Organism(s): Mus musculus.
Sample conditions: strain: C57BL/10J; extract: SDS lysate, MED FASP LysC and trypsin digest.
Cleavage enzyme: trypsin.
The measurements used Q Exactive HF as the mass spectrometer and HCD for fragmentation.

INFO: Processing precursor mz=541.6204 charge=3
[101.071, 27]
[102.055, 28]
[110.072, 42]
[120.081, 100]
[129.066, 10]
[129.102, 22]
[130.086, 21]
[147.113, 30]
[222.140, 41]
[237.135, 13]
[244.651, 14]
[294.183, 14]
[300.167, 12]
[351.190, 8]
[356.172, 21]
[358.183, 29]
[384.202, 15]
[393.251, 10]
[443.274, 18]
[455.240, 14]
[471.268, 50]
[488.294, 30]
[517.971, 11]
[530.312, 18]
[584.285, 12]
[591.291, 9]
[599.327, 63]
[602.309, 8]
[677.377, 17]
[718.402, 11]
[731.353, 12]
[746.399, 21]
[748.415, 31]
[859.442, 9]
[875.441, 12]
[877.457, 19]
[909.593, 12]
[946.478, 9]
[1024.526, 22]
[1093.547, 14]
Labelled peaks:
- y1 +K, 147.113
- y2 +F, 294.183
- y3 +V, 393.251
- y4 +H, 530.312
- y5 +F, 677.377
- y6 +A, 748.415
- y7 +E, 877.457
- y8 +F, 1024.526
- b3 +SRN, 358.183
- b4 +I, 471.268
- b5 +Q, 599.327
- b5++, 300.167
- b6 +F, 746.399
- b7 +E, 875.441
- b8 +A, 946.478
- b9 +F, 1093.547
- y1-H2O, 129.102
- y1-NH3, 130.086
- y7-H2O, 859.442
- a4, 443.274
- a6, 718.402
- int HV, 237.135
- int AFH, 356.172
- int FHV, 384.202
- int AFHV, 455.240
- Imm-Q, 101.071
- Imm-E, 102.055
- Imm-H, 110.072
- Imm-F, 120.081
Assignment: SRNIQFEAFHVFK [99%]
Modified residues: none
Elemental formula: C76H111N21O19
Intensity explained: 81%
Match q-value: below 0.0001
From protein: Calcium-binding protein 39 (Cab39, Q06138)
Precursor neutral mass: 1621.839 Da
Residues the ladder does not order: S1-N3